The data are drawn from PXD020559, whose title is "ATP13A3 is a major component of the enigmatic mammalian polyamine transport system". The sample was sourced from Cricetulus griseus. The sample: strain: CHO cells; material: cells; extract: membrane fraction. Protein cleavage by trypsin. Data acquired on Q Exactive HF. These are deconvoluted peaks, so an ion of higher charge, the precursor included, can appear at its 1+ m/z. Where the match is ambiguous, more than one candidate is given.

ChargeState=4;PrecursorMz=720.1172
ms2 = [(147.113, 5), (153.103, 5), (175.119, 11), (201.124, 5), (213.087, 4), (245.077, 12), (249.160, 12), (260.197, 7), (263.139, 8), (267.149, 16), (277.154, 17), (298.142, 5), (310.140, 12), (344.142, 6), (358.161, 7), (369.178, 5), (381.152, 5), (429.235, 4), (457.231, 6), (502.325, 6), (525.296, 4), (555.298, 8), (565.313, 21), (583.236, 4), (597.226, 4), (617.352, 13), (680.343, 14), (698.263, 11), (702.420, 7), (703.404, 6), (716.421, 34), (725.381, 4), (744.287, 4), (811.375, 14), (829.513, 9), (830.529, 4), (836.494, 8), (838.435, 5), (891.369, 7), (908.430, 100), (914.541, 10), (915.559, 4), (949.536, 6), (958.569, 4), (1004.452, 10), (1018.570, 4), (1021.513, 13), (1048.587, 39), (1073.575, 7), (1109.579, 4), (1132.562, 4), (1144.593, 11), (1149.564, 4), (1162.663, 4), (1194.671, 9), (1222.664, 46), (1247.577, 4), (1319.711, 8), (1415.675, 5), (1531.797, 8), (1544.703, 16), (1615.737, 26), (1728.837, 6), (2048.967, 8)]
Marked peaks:
m/z 147.113: y1 +K
m/z 260.197: y2 +L
m/z 502.325: y4 +EI
m/z 617.352: y5 +D
m/z 716.421: y6 +V
m/z 829.513: y7 +I
m/z 1073.575: y9 +DE
m/z 1021.513: y18++
m/z 1109.579: b10
m/z 555.298: b10++
m/z 1222.664: b11 +L
m/z 1319.711: b12 +P
m/z 1531.797: b14 +PD
m/z 838.435: b16++ +SG
m/z 2048.967: b19 +EDE
m/z 1194.671: a11
m/z 310.140: internal-PPD
m/z 358.161: internal-DEI
m/z 457.231: internal-DEIV
m/z 583.236: internal-PPDSGE
Proposed sequence: KAGLDITHIC[Carbamidomethyl]LPPDSGEDEIVDEILK (prob. 99%)
Mods: carbamidomethylation on C10; Theoretical neutral mass: 2876.4477 Da; Precursor mass error: -2.8 ppm; Intensity explained: 31%; Source protein: Monofunctional C1-tetrahydrofolate synthase, mitochondrial (Mthfd1l, G3GU10); Protein's organism: Cricetulus griseus; Stretches of unproven order: K1-H8, I9-C10, P13-D14, S15-G16, D18-E19, E23-I24